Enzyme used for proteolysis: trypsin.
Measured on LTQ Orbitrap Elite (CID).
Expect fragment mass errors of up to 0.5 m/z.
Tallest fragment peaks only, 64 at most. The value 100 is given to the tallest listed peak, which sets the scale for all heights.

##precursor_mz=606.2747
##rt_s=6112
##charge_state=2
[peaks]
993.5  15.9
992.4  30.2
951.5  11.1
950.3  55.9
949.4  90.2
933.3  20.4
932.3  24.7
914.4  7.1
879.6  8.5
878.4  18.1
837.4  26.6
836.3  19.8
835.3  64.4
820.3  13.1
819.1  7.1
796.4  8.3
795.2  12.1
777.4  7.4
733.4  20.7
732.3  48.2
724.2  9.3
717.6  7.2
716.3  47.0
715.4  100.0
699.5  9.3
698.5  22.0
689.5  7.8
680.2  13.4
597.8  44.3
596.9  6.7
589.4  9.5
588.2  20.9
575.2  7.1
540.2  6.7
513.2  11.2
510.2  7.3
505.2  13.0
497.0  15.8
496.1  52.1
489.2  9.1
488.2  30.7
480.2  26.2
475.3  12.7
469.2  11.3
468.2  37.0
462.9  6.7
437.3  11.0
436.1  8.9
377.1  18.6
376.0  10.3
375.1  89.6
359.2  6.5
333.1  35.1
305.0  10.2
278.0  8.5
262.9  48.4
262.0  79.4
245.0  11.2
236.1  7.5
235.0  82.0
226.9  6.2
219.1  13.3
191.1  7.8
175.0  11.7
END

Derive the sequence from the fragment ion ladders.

From precursor m/z 606.2747 and charge 2+, the neutral mass comes to 1210.535 Da.

The y ions, taken from the C-terminus, build up from water plus a proton (19.018):
y1 175.0: +156.0 = R
y2 262.0: +87.0 = S
y3 375.1: +113.1 = L/I
y4 488.2: +113.1 = L/I
y6 732.3: +244.1 = perhaps D + E, or F + P, or L/I + M, or M(+15.99) + P (order unknown)
y7 835.3: +103.0 = C
y8 949.4: +114.1 = N
Going from the last y ion to the whole peptide (MH+): 262.1 = perhaps D + F, or D + M(+15.99), or M + M, or V + Y (order unknown)

b ladder from the N-terminus, baseline proton = 1.007:
b? 377.1: +376.1 = an unresolved gap
b? 724.2: +347.1 = an unresolved gap

Sequence with mass gaps: [gap 262.1]NC[gap 244.1]LLSR. Leu and Ile weigh the same, so both are written L.

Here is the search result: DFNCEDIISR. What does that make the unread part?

- DF: calculated 262.095, observed 262.1
- ED: calculated 244.070, observed 244.1
Its calculated mass is 1210.529 Da, and the precursor gives 1210.535.

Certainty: 99%
What each peak is: {"y(8)": 949.4, "y(3)": 375.1, "a(2)": 235.0, "y(2)": 262.0, "y(7)": 835.3, "y(6)": 732.3, "y(4)": 488.2, "b(8)-H2O": 932.3, "y(6) isotope": 733.4, "y(7) isotope": 836.3, "b(3)": 377.1, "b(7)-NH3": 820.3, "y(8)++": 475.3, "y(1)": 175.0, "b(2)-H2O": 245.0, "y(3) isotope": 376.0, "b(6)": 724.2, "y(4) isotope": 489.2, "b(7)-H2O": 819.1, "b(4)-NH3": 462.9, "b(3)-H2O": 359.2}